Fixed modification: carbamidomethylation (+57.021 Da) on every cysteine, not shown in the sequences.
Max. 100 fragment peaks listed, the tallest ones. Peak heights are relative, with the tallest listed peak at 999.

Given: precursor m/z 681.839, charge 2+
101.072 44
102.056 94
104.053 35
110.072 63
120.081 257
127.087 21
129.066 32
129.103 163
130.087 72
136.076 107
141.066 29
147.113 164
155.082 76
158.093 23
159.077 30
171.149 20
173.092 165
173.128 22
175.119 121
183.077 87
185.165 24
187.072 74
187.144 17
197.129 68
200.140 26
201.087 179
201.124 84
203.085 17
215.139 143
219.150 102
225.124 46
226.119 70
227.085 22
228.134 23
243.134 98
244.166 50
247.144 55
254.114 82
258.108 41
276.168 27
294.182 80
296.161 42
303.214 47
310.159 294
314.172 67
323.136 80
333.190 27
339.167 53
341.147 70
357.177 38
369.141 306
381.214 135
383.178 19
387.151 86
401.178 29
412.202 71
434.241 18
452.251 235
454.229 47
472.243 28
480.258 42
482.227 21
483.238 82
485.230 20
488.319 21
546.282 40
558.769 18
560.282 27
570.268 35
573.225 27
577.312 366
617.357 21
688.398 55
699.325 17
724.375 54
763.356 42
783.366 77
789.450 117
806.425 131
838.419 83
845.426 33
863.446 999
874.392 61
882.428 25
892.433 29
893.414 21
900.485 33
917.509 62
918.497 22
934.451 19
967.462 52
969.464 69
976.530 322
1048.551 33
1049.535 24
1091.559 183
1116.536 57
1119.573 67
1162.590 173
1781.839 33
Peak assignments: 102.056 (a1) | 120.081 (Imm-F) | 129.103 (y1-H2O) | 130.087 (y1-NH3) | 141.066 (internal AS-H2O) | 147.113 (y1) | 159.077 (internal AS) | 173.092 (a2) | 183.077 (b2-H2O) | 187.072 (internal AD) | 201.087 (b2) | 254.114 (b3-H2O) | 258.108 (internal AAD) | 294.182 (y2) | 357.177 (internal ADIG) | 369.141 (b4-H2O) | 381.214 (y3) | 387.151 (b4) | 412.202 (internal GK(bio)) | 434.241 (y4-H2O) | 452.251 (y4) | 480.258 (y7-NH3++) | 482.227 (b5-H2O) | 483.238 (internal GK(bio)A) | 546.282 (y8++) | 570.268 (internal GK(bio)AS) | 806.425 (y5) | 863.446 (y6) | 893.414 (b7-H2O) | 976.530 (y7) | 1091.559 (y8) | 1162.590 (y9)
Proposed peptide: EAADIGK(bio)ASFK
Chance of being right: 0.90
Lower-ranked matches: none in contention
Mods: biotinylation on K7 | From protein: Elongation factor 1-alpha 1 (TEF1, P86934) | Location: 45-55 | Protein's organism: Trypanosoma brucei

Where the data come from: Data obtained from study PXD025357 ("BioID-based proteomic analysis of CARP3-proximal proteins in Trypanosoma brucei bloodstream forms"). Sample organism: Trypanosoma brucei. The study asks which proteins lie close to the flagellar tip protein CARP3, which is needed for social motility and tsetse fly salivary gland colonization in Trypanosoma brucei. Cleaved with trypsin. Run on Q Exactive. Peaks come from MaxQuant's processed lists, in which most multiply charged fragments are given as 1+.